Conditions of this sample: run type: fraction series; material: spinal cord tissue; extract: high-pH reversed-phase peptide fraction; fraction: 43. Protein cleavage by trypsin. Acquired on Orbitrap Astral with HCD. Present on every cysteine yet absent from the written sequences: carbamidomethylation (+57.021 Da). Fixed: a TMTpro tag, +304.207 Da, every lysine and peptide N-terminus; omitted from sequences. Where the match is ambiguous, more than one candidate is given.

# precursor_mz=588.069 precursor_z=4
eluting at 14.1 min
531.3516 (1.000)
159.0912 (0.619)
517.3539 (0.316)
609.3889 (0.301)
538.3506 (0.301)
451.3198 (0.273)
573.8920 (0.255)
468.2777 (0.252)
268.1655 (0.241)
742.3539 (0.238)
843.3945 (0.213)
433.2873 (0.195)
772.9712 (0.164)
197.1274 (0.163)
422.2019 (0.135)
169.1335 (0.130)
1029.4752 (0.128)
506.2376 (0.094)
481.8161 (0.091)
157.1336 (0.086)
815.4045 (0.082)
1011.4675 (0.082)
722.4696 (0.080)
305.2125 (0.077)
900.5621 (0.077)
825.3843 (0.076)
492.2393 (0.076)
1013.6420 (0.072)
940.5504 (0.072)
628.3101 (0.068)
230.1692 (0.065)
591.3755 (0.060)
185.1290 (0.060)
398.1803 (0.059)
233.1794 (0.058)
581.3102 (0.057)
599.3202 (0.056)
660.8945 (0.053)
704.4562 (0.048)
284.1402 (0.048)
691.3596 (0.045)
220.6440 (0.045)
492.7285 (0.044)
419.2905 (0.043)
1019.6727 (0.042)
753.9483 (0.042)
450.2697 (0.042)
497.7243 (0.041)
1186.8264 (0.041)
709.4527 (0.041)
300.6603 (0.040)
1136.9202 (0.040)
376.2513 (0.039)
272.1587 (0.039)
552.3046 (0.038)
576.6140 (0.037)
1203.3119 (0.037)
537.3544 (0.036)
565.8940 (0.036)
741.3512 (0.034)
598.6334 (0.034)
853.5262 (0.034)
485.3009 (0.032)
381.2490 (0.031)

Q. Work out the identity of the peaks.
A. 451.3198 (y1 +K); 538.3506 (y2 +S); 609.3889 (y3 +A); 722.4696 (y4 +L); 853.5262 (y5 +M); 940.5504 (y6 +S); 660.8945 (y10^2+); 753.9483 (y11^2+ +W); 468.2777 (b1 +Y); 628.3101 (b2 +C); 742.3539 (b3 +N); 843.3945 (b4 +T); 1029.4752 (b5 +W); 591.3755 (y3-18); 704.4562 (y4-18); 825.3843 (b4-18); 1011.4675 (b5-18); 815.4045 (a4); 268.1655 (PVA internal); 272.1587 (AIS internal); 381.2490 (PVAI internal); 599.3202 (PVAISM internal); 159.0912 (imm. W); 305.2125 (whole tag)

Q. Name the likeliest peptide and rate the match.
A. YCNTWPVAISMLASK, secure, 99%

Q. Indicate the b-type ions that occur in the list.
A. b1, b2, b3, b4 and b5.